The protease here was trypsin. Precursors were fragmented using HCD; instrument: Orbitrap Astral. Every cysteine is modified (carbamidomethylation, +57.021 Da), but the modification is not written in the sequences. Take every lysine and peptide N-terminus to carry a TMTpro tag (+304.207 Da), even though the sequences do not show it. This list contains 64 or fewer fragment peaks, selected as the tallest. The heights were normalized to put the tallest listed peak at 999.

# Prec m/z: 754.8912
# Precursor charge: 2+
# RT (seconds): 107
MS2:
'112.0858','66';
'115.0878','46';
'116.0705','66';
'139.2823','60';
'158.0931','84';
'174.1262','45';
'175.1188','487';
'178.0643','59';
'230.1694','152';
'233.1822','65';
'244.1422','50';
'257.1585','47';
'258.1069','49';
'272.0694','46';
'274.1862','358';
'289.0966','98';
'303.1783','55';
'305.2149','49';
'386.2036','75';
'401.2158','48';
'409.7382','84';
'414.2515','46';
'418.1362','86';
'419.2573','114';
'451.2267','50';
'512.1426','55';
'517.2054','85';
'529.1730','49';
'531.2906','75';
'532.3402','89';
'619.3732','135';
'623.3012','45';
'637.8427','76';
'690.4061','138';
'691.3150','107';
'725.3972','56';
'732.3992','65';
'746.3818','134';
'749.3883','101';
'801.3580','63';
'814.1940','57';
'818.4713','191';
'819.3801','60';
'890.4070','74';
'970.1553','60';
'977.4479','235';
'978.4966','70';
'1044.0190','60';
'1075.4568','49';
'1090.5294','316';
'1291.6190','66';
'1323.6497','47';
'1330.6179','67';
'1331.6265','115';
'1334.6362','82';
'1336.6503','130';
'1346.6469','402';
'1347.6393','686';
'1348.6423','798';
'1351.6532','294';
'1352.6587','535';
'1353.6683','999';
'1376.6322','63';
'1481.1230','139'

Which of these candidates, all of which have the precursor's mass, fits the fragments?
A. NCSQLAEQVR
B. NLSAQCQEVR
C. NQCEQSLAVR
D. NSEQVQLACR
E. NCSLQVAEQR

It's B: NLSAQCQEVR.

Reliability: firm
Peak identities:
y1 175.1188
y2 274.1862
y9 1090.5294
y8 977.4479
b5 818.4713
b4 690.4061
b3 619.3732
prec-NH3++ 746.3818
b1 419.2573
y5 691.3150
b2 532.3402
internal CQE 418.1362
internal CQEV 517.2054
y1-NH3 158.0931
y4 531.2906
y3-NH3 386.2036
y7 890.4070
b6 978.4966
immonium R-NH3 112.0858
y6-H2O 801.3580
y6 819.3801
whole tag 305.2149
y2-NH3 257.1585